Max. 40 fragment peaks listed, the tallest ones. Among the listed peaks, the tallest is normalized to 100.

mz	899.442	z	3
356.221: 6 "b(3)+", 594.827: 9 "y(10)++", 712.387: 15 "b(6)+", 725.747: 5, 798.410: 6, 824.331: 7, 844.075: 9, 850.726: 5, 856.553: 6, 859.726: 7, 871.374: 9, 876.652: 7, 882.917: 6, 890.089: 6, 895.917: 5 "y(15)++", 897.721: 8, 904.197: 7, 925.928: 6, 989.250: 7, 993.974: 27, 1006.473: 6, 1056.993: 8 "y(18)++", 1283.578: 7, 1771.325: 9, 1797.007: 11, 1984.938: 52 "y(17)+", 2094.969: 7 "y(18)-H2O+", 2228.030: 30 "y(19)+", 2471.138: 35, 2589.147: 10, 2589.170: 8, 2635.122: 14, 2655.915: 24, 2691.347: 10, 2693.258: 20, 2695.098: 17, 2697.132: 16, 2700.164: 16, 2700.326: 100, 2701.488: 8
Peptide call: LLELDQPPQDDEDPDSPKRVSFR (90%)
Modifications: none; Matched intensity: 23%; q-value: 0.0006; Taxon: Bos taurus; Residues the ladder does not order: L1-E3, Q9-D13, P14-R23

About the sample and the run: Species: Bos taurus. Recorded for this sample: material: feces; setting: rewilded free-ranging herd, forest and coastal foraging; extract: microbial cell protein, in-gel tryptic digest. Enzyme: trypsin. The peptides were measured on timsTOF Pro.